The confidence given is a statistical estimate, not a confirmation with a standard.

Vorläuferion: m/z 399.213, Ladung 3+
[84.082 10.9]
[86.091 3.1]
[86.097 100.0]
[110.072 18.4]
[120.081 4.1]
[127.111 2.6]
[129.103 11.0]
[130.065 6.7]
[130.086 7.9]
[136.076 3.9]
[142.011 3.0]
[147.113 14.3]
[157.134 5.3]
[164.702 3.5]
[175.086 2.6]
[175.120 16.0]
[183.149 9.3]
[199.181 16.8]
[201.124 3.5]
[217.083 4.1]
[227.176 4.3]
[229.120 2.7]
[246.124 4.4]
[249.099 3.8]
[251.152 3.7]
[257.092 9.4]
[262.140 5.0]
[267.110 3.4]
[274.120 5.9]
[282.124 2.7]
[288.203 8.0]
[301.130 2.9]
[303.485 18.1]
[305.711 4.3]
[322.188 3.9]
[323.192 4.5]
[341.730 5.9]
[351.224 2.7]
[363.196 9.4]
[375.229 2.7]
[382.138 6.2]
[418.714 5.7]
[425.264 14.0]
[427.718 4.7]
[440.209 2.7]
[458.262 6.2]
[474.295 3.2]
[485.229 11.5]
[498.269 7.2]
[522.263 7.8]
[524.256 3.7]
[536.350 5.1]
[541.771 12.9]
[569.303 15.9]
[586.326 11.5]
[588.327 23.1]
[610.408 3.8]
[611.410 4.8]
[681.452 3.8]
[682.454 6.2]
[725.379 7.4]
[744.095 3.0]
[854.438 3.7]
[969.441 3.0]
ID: LDIELHYHR
Probability correct: 90%
Modified residues: none
Monoisotopic mass: 1194.6146 Da
Matched intensity: 35%
Bonds covered: 5 of 8
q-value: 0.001
Protein: Gustatory receptor-like 43a (Grl43a, Q9V4Q0)
Residues: 240-248
Measured neutral mass: 1194.617 Da
Identified fragments:
mz,ion
86.097,imm L/I
110.072,imm H
136.076,imm Y
175.120,y1
201.124,a2
229.120,b2
363.196,y5²⁺
418.714,y6-H2O²⁺
427.718,y6²⁺
541.771,y8²⁺
725.379,y5
854.438,y6

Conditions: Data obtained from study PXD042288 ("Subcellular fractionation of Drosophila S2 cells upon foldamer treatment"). Taxonomy: Drosophila melanogaster. Conditions of this sample: material: cultured cells; medium: Schneider's Drosophila medium; time: 48 h. The sample was digested using trypsin. Spectra were acquired by HCD fragmentation; the instrument was Q Exactive HF.